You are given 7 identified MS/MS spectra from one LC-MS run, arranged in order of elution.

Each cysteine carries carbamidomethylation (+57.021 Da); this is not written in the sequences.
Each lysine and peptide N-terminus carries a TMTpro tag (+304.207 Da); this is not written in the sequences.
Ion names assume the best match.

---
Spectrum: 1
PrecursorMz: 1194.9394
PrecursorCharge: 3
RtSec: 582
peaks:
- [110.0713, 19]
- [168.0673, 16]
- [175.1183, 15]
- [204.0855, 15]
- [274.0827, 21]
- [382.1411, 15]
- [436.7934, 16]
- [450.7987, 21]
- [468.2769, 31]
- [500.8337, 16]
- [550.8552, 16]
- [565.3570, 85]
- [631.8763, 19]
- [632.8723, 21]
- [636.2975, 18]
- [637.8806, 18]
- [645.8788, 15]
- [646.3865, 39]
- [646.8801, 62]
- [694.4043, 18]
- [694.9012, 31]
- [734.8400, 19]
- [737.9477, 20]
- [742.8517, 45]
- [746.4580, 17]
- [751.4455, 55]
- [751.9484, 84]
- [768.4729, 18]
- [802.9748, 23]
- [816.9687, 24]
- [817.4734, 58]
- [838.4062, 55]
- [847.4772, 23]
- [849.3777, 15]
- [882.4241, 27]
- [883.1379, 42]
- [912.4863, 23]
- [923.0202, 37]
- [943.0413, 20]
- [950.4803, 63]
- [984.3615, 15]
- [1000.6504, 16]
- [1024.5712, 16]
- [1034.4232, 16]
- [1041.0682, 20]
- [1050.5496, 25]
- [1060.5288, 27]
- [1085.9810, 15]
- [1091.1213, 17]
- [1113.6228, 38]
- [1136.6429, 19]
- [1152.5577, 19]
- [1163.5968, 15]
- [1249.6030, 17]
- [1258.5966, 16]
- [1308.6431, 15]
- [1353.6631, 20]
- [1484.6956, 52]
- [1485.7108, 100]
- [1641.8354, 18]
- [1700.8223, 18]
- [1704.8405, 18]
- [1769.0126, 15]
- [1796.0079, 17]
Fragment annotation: 110.0713: imm. H, 175.1183: y_1+, 382.1411: int(MYS), 450.7987: b_2++, 468.2769: b_1+, 646.3865: b_5++, 694.9012: b_6++, 742.8517: y_12++, 751.4455: b_7++, 751.9484: b_7++ isotope, 816.9687: b_8++, 950.4803: y_7+, 1258.5966: y_10+, 1308.6431: b_17-NH3++, 1484.6956: y_12+, 1704.8405: b_23++, 1796.0079: b_9+
Top hit: YKVEYPIMYSTDPENGHIFNCIQR
Confidence in the match: 0.90
Mods: only the fixed ones; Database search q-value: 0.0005

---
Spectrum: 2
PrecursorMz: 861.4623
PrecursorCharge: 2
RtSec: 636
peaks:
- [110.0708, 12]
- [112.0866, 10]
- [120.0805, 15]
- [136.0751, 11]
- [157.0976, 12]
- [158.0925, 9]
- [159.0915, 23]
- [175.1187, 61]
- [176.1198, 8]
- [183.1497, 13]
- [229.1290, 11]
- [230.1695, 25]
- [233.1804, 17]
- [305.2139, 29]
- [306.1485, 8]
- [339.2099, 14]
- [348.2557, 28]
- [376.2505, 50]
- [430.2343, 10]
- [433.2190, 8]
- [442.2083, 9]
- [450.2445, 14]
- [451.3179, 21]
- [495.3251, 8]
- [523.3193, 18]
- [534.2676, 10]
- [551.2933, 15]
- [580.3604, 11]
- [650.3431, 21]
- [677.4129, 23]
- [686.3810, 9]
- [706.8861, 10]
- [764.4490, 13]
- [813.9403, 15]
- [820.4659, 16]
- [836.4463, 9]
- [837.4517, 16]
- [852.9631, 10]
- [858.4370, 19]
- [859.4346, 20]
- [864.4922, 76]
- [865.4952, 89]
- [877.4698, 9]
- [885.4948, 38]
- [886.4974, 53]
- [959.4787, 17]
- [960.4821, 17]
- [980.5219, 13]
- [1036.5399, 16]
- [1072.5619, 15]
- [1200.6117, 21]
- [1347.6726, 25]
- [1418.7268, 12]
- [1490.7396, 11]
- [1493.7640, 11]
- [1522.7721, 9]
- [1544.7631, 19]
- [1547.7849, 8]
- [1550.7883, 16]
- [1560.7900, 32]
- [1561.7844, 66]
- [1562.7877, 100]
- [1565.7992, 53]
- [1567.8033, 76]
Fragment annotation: 112.0866: imm. R-NH3, 120.0805: imm. F, 136.0751: imm. Y, 158.0925: y_1-NH3+, 175.1187: y_1+, 176.1198: y_1+ isotope, 229.1290: y_2-NH3+, 305.2139: intact tag, 348.2557: a_1+, 376.2505: b_1+, 433.2190: y_4-NH3+, 450.2445: y_4+, 495.3251: a_2+, 523.3193: b_2+, 534.2676: y_5-NH3+, 551.2933: y_5+, 686.3810: b_3+, 858.4370: b_5+, 859.4346: b_5+ isotope, 864.4922: y_8+, 959.4787: b_6+, 960.4821: b_6+ isotope, 1036.5399: y_10+, 1072.5619: b_7+
Top hit: AFYGDTLVTGFAR
Confidence in the match: 0.99
Mods: only the fixed ones; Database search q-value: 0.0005

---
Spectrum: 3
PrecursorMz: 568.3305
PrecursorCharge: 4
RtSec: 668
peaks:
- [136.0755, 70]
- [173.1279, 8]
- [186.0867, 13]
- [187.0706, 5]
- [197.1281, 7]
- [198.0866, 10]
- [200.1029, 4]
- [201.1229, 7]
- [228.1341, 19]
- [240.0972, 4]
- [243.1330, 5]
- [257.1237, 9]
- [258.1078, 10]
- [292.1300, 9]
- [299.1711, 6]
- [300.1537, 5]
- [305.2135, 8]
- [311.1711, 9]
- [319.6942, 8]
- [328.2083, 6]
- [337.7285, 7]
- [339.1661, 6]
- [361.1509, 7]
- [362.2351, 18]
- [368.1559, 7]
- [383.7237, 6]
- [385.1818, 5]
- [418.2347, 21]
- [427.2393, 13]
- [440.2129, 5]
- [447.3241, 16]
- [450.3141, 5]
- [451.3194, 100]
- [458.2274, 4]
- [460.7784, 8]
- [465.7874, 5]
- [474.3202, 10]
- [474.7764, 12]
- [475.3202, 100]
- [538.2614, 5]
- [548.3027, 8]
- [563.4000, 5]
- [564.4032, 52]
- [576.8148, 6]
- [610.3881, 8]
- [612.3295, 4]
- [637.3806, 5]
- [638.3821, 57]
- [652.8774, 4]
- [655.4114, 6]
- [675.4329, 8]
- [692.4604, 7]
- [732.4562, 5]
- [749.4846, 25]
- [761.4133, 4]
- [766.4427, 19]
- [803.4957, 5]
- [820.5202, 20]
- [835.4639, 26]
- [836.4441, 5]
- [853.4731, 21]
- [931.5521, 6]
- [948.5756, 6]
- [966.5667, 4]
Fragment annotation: 136.0755: imm. Y, 173.1279: int(SL-CO), 186.0867: int(GQ), 187.0706: int(EG), 200.1029: int(QA), 201.1229: int(SL), 228.1341: int(VQ), 240.0972: int(EGA-H2O), 243.1330: int(LE), 257.1237: int(QAG), 258.1078: int(EGA), 292.1300: int(YQ), 299.1711: int(AVQ), 300.1537: int(LEG), 305.2135: intact tag, 362.2351: b_1+, 385.1818: int(QAGQ), 447.3241: a_2+, 451.3194: y_1+, 458.2274: int(QSLE), 475.3202: b_2+, 564.4032: y_2+, 610.3881: a_3+, 638.3821: b_3+, 652.8774: y_10++, 675.4329: y_3-NH3+, 692.4604: y_3+, 732.4562: y_4-NH3+, 749.4846: y_4+, 766.4427: b_4+, 803.4957: y_5-NH3+, 820.5202: y_5+, 835.4639: b_5-H2O+, 836.4441: b_5-NH3+, 853.4731: b_5+, 931.5521: y_6-NH3+, 948.5756: y_6+
Top hit: GIYQSLEGAVQAGQLK
Confidence in the match: 0.99
Mods: only the fixed ones; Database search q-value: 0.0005

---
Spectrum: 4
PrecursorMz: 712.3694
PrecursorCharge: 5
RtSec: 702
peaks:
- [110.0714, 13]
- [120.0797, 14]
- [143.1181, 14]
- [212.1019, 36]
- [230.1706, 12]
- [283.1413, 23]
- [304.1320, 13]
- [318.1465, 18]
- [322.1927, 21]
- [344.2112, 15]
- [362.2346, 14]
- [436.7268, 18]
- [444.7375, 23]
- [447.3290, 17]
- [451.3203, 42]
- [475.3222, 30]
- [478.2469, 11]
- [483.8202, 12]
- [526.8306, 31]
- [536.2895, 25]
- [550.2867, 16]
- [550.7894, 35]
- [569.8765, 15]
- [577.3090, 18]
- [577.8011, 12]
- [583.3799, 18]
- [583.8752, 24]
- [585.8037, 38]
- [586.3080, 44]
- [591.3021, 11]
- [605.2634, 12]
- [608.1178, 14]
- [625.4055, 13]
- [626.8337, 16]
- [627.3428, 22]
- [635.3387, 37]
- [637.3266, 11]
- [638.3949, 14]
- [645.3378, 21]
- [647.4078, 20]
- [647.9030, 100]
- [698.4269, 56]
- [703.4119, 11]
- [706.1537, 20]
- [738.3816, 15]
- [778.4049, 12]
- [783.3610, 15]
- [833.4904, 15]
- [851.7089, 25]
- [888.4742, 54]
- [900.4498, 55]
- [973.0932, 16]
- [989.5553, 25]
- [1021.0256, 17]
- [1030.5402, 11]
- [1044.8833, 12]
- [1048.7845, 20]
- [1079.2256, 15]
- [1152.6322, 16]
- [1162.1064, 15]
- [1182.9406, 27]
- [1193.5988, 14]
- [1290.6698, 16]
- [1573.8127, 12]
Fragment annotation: 110.0714: imm. H, 120.0797: imm. F, 283.1413: int(PNA), 322.1927: y_2+, 362.2346: b_1+, 447.3290: a_2+, 475.3222: b_2+, 635.3387: y_5+, 645.3378: y_10++, 888.4742: b_6-H2O+, 900.4498: y_14++, 989.5553: y_8+, 1021.0256: y_17++, 1152.6322: y_9+, 1573.8127: y_12+
Top hit: GIQTSDPNAVVMGLAPEHFHYQILNQAFR
Confidence in the match: 0.90
Mods: only the fixed ones; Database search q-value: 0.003

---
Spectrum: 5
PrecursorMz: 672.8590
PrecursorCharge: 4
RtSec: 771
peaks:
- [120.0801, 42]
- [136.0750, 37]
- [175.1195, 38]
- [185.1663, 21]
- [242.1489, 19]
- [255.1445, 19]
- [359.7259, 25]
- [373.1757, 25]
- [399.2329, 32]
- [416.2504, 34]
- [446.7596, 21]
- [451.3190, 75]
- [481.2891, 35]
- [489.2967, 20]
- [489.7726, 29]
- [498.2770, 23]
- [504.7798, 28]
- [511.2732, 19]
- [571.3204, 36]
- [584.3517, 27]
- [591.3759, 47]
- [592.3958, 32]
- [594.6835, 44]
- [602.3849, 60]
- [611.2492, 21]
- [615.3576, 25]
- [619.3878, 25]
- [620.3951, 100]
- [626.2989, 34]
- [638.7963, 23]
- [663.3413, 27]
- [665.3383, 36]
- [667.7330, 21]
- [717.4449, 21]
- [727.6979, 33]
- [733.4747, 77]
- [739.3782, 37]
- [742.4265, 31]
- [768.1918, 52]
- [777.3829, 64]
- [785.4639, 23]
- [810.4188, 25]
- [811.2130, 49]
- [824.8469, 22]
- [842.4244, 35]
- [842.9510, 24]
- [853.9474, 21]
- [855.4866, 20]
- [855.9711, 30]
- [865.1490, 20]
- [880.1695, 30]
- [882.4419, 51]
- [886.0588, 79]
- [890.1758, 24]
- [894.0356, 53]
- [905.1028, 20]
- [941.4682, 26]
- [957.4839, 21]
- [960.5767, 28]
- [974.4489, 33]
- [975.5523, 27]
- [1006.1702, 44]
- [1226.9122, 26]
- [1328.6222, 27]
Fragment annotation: 175.1195: y_1+, 489.2967: b_2-H2O+, 511.2732: y_4+, 592.3958: a_3+, 602.3849: b_3-H2O+, 620.3951: b_3+, 626.2989: y_5+, 733.4747: b_4+, 739.3782: y_6+, 810.4188: y_7+, 941.4682: y_8+, 1328.6222: y_11+
Top hit: TTLLQTDAVLQMQMAIDQAHR
Confidence in the match: 0.90
Mods: only the fixed ones; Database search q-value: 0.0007

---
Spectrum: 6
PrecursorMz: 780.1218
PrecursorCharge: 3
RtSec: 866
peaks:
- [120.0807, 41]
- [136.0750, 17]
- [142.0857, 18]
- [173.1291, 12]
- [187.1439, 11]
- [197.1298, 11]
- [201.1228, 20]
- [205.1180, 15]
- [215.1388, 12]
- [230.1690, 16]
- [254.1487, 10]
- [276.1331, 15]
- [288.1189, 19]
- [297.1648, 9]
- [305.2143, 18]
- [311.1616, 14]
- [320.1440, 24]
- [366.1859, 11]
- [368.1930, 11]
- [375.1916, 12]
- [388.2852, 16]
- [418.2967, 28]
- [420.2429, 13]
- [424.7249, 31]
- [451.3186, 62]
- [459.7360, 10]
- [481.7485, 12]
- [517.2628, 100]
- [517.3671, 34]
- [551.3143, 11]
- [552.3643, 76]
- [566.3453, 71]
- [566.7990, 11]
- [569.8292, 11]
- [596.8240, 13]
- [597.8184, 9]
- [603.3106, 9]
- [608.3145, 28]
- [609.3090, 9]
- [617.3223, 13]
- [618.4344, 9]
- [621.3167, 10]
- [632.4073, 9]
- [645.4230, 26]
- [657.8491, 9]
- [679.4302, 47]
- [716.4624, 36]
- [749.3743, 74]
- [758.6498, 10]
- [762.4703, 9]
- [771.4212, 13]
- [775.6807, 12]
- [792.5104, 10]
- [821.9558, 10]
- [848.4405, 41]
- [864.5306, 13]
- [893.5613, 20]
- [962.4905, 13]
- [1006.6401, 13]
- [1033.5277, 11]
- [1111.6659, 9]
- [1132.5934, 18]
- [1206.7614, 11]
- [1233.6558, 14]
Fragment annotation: 173.1291: int(VT-CO), 187.1439: int(LT-CO), 197.1298: int(LT-H2O), 201.1228: int(VT), 215.1388: int(LT), 305.2143: intact tag, 420.2429: b_1+, 451.3186: y_1+, 517.2628: b_2-NH3+, 566.3453: y_2+, 603.3106: b_3-H2O+, 621.3167: b_3+, 679.4302: y_3+, 749.3743: b_4+, 792.5104: y_4+, 848.4405: b_5+, 893.5613: y_5+, 962.4905: b_6+, 1006.6401: y_6+, 1033.5277: b_7+, 1132.5934: b_8+, 1206.7614: y_8+, 1233.6558: b_9+
Top hit: DNSQVNAVTVLTLLDK
Confidence in the match: 0.99
Mods: only the fixed ones; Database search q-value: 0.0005

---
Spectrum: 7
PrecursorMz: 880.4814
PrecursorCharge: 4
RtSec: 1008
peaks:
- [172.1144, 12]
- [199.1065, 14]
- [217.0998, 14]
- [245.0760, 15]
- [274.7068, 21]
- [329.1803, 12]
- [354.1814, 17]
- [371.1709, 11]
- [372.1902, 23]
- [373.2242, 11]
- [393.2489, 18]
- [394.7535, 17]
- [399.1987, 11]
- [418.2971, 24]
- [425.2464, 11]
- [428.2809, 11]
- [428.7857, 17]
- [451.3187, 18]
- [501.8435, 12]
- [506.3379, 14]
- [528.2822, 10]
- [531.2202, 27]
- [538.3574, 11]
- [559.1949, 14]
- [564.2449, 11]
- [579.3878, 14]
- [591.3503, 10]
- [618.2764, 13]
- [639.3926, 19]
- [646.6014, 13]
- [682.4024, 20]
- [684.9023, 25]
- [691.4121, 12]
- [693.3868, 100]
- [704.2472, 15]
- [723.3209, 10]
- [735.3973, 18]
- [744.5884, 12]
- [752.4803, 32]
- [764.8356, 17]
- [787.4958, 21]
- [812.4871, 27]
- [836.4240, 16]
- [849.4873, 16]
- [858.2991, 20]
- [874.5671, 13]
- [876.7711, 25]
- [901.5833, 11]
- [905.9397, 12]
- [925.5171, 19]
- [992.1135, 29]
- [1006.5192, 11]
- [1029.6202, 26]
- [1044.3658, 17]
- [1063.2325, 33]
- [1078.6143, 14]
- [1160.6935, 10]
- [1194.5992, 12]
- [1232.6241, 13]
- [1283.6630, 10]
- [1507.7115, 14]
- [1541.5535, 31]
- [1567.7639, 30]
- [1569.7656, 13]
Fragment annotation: 418.2971: b_1+, 451.3187: y_1+, 639.3926: y_3+, 752.4803: y_4+, 787.4958: b_4+, 1029.6202: b_6+, 1567.7639: y_10+
Top hit: ILQQIEEPLALASGALPDWCEQLTSK
Confidence in the match: 0.90
Mods: only the fixed ones; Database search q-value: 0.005

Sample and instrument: Sample from Homo sapiens. Sample conditions: run type: fraction series; material: spinal cord tissue; extract: high-pH reversed-phase peptide fraction; fraction: 06. Digest: trypsin. Which instrument and fragmentation? Orbitrap Astral and HCD.